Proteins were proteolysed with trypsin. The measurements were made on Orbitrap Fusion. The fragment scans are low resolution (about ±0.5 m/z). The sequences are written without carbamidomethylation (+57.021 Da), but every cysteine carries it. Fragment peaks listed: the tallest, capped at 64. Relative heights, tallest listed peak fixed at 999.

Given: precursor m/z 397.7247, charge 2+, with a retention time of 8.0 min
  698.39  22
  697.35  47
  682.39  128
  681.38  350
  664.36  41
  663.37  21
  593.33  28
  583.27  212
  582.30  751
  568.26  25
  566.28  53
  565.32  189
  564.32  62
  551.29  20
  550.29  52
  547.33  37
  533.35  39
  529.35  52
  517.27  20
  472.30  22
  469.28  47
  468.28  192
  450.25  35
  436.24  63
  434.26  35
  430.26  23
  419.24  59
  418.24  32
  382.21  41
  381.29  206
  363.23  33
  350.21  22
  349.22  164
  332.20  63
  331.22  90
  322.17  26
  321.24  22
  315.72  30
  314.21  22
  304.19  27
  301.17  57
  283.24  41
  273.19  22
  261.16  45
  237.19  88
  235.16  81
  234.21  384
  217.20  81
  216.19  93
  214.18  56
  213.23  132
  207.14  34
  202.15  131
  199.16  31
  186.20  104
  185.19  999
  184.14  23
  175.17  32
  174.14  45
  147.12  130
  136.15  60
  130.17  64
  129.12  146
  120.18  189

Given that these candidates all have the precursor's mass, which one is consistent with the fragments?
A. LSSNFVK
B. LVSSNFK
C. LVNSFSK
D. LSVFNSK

The answer is C. Matches (b and y ions) = 2 for A, 4 for B, 7 for C and 3 for D.

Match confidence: very high
Ion assignments: 120.18 -> imm(F); 129.12 -> y1-H2O; 147.12 -> y1; 185.19 -> a2; 213.23 -> b2; 216.19 -> y2-H2O; 234.21 -> y2; 363.23 -> y3-H2O; 381.29 -> y3; 382.21 -> y3 isotope; 450.25 -> y4-H2O; 468.28 -> y4; 469.28 -> y4 isotope; 533.35 -> a5; 564.32 -> y5-H2O; 565.32 -> y5-NH3; 566.28 -> y5-NH3 isotope; 582.30 -> y5; 583.27 -> y5 isotope; 663.37 -> y6-H2O; 664.36 -> y6-NH3; 681.38 -> y6; 682.39 -> y6 isotope